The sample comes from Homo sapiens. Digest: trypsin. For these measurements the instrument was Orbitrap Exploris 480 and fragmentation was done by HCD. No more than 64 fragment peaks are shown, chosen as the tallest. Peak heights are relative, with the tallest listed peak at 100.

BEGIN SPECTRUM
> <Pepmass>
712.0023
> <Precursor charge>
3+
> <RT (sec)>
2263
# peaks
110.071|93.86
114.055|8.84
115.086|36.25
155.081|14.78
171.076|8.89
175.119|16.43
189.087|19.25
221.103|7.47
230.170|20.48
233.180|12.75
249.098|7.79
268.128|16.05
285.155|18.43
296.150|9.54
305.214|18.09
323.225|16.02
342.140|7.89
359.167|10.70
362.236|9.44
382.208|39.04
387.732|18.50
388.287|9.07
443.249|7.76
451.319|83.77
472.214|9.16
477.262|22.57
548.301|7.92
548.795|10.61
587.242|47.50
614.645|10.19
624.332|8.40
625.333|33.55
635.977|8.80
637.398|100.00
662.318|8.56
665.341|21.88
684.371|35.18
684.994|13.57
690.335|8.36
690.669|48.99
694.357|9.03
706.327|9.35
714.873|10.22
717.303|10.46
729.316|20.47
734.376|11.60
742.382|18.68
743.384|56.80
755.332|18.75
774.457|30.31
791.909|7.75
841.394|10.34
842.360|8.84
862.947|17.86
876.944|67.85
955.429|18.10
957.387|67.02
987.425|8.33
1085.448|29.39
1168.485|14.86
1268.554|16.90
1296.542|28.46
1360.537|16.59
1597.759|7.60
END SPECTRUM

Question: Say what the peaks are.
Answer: 451.319: y1 | 637.398: y2 | 774.457: y3 | 387.732: y3++ | 690.335: y8++ | 635.977: y13+++ | 114.055: b1 | 472.214: b4 | 587.242: b5 | 755.332: b7 | 842.360: b8 | 957.387: b9 | 1085.448: b10 | 1360.537: b12 | 443.249: y4-NH3++ | 1168.485: b11-CH4SO | 1296.542: b12-CH4SO | 690.669: precursor-CH4SO+++ | 706.327: precursor-NH3+++ | 359.167: internal DSR | 110.071: immonium H | 305.214: tag ion

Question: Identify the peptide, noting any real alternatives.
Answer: [Acetyl]-ADSRDPASDQM[Oxidation]QHWK[TMTpro] (confidence 0.99)